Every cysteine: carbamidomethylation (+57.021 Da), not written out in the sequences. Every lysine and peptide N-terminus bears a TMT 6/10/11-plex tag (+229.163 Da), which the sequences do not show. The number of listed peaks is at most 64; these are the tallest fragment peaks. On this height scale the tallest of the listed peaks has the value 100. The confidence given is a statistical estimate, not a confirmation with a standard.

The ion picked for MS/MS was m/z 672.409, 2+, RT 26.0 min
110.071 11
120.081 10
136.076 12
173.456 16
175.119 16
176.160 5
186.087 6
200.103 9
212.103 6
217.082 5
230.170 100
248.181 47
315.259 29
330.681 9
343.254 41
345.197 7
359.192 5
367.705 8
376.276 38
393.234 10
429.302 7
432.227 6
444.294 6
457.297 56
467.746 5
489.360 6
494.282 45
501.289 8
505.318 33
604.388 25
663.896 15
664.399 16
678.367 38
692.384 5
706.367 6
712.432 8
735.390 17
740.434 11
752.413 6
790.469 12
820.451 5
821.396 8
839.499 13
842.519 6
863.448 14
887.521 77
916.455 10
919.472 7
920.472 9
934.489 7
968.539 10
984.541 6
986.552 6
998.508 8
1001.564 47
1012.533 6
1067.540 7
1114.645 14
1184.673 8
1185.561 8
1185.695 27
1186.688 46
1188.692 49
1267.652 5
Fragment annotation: y1 +K (376.276); y2 +E (505.318); y3 +V (604.388); y4 +W (790.469); y5 +P (887.521); y6 +N (1001.564); y6++ (501.289); b1 +I (343.254); b2 +N (457.297); b4 +PW (740.434); b5 +V (839.499); b6 +E (968.539); y6-NH3 (984.541); a1 (315.259); a2 (429.302); a4 (712.432); parent-NH3++ (663.896); cleaved tag (230.170); parent-NH3++ 13C (664.399)
Proposed peptide: INPWVEK
Match probability: 0.99
Modifications: only the fixed ones
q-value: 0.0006
Taxon: Homo sapiens
Order taken from the database: none

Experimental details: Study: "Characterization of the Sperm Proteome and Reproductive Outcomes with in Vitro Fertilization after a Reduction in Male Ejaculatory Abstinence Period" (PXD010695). Taxonomy: Homo sapiens. Enzyme: trypsin. Mass spectrometer: Orbitrap Fusion. Fragmentation method: HCD.